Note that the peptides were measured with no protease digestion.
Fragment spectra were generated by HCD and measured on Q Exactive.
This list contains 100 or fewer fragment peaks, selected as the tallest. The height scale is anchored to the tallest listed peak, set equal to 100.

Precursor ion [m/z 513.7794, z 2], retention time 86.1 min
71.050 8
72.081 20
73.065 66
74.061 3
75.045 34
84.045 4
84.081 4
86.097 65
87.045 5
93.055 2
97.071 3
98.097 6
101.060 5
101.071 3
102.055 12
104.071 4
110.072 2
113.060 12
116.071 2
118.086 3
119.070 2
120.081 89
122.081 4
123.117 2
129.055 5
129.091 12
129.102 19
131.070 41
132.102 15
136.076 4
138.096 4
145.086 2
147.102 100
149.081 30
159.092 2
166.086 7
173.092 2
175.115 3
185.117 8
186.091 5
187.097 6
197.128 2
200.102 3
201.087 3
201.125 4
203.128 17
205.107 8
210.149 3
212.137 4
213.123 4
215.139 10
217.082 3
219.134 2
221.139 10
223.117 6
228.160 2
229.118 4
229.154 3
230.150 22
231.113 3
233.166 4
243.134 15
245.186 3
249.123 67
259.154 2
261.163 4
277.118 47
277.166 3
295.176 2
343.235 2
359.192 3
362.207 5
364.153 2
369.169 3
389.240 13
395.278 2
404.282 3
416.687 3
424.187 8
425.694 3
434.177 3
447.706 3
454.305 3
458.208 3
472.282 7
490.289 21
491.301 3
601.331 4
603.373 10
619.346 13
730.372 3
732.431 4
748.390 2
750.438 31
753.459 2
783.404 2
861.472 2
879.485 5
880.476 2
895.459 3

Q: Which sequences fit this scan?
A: FEFLTKEL, probability 99%

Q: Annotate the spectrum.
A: T immonium = 74.061; E-H2O immonium = 84.045; K-NH3 immonium = 84.081; L/I immonium = 86.097; E immonium = 102.055; F immonium = 120.081; y_1 = 132.102; y_2-H2O = 243.134; a_2 = 249.123; b_2 = 277.118; int LTK = 343.235; int TKE = 359.192; int FLT = 362.207; y_3 = 389.240; b_3 = 424.187; y_4-H2O = 472.282; y_4 = 490.289; y_5 = 603.373; y_6-H2O = 732.431; y_6 = 750.438; y_7-H2O = 861.472; y_7 = 879.485; b_7 = 895.459